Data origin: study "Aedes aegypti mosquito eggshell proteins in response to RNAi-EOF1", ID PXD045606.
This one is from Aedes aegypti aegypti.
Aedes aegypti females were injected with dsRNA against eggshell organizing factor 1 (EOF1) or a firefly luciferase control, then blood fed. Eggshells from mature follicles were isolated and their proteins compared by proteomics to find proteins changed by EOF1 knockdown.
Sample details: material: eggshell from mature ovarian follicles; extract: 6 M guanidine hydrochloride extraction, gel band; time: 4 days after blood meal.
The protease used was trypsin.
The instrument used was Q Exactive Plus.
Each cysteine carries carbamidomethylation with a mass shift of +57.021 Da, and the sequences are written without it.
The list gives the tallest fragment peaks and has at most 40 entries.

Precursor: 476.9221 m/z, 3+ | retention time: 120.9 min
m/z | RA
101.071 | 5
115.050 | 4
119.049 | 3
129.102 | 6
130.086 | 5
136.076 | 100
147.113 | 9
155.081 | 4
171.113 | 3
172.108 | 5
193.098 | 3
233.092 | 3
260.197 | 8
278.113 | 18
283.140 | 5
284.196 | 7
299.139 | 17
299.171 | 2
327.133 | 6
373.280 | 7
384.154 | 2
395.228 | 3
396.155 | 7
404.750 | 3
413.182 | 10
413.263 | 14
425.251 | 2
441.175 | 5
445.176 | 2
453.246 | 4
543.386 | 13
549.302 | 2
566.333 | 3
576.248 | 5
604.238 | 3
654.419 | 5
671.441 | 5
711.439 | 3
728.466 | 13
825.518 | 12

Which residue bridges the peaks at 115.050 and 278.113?
The separation is 163.063, consistent with tyrosine (Y) at residue mass 163.063.

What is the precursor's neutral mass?
The neutral mass is 1427.744 Da, from (m/z − 1.00728) × 3.

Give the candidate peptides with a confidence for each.
GGYYYPGQGLLLK (0.99)

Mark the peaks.
imm(Q) (101.071); b2 (115.050); y1-H2O (129.102); y1-NH3 (130.086); imm(Y) (136.076); y1 (147.113); internal-PG (155.081); internal-GL (171.113); y2 (260.197); b3 (278.113); internal-PGQ (283.140); internal-GLL (284.196); internal-YY-CO (299.139); internal-QGL (299.171); internal-YY (327.133); y3 (373.280); internal-GYY (384.154); y8-NH3^2 (404.750); a4 (413.182); y8^2 (413.263); b4 (441.175); internal-PGQGL (453.246); y5 (543.386); internal-PGQGLL (566.333); a5 (576.248); b5 (604.238); y6-NH3 (654.419); y6 (671.441); y7-NH3 (711.439); y7 (728.466); y8 (825.518)

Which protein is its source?
Putative pbp/gobp family (A0A0P6IU48), residues 480 to 492; number of other genes with the same peptide: 1.

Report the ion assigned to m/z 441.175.
m/z 441.175: b4, the first 4 residues (GGYY), charge 1+.

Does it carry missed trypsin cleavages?
The peptide contains none.